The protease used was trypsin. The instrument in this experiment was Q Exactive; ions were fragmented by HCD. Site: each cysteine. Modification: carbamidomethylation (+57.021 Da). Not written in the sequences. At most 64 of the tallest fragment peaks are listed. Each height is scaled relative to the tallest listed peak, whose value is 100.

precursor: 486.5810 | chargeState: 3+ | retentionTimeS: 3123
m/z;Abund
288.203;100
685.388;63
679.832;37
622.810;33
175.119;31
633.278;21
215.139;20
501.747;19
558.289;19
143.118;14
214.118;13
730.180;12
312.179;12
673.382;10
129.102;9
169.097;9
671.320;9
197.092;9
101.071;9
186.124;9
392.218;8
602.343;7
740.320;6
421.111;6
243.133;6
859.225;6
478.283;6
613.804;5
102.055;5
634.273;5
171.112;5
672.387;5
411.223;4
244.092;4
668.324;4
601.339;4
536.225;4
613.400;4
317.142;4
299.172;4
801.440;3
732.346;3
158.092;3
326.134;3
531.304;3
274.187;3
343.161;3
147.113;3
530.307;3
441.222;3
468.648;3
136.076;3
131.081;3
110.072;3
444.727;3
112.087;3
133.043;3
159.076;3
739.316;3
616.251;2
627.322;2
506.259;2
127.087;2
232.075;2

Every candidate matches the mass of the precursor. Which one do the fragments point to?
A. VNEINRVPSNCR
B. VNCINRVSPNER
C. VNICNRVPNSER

Option A. Count the b and y ions that match: 12 for A, 4 for B and 4 for C.

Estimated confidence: confident
What each peak is:
- 102.055: imm. E
- 112.087: imm. R-NH3
- 133.043: imm. C(cam)
- 158.092: y(1)-NH3+
- 175.119: y(1)+
- 186.124: a(2)+
- 197.092: b(2)-NH3+
- 214.118: b(2)+
- 317.142: y(5)++
- 326.134: b(3)-NH3+
- 343.161: b(3)+
- 444.727: y(7)++
- 501.747: y(8)++
- 536.225: y(4)+
- 558.289: y(9)++
- 613.804: y(10)-H2O++
- 616.251: y(5)-NH3+
- 622.810: y(10)++
- 633.278: y(5)+
- 671.320: y(11)-NH3++
- 679.832: y(11)++
- 732.346: y(6)+